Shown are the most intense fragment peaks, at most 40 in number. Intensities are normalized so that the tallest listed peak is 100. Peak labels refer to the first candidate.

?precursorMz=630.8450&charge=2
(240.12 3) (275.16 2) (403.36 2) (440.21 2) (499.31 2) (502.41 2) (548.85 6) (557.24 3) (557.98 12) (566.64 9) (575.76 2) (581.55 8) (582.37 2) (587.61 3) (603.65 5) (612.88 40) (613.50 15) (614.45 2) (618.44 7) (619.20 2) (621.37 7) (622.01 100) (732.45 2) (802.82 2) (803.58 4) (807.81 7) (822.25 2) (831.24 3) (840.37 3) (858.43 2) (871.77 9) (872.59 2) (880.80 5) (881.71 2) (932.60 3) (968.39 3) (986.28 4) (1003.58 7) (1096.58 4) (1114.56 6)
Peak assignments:
y3 +KKK	403.36
y7	803.58
y8 +E	932.60
y9 +A	1003.58
y9^2+	502.41
y10^2+ +K	566.64
b8	858.43
b10 +KK	1114.56
b2-18	240.12
b4-18	440.21
b8-18	840.37
b9-18	968.39
b10-18	1096.58
parent-18^2+	622.01
Possible identities: {"EKAEAEAEKKK": 0.99}
Modifications: none | Chemical formula: C53H93N15O20 | Share of listed intensity explained: 49% | Backbone bonds with an ion: 6 of 10 | Order not fixed by the main ion series: A5-E8

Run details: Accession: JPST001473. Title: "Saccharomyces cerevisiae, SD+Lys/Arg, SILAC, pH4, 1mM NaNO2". Organism(s): Saccharomyces cerevisiae. Conditions of this sample: material: whole cells; medium: SD medium pH 4.0 with arginine and lysine; time: 1 h; extract: SDS-PAGE gel slice, trypsin digest; silac mix: light untreated control and heavy 1 mM NaNO2. enzyme=trypsin. Precursors were fragmented using CID; instrument: LTQ Orbitrap. Fragment masses are of low resolution, good to about 0.5 m/z.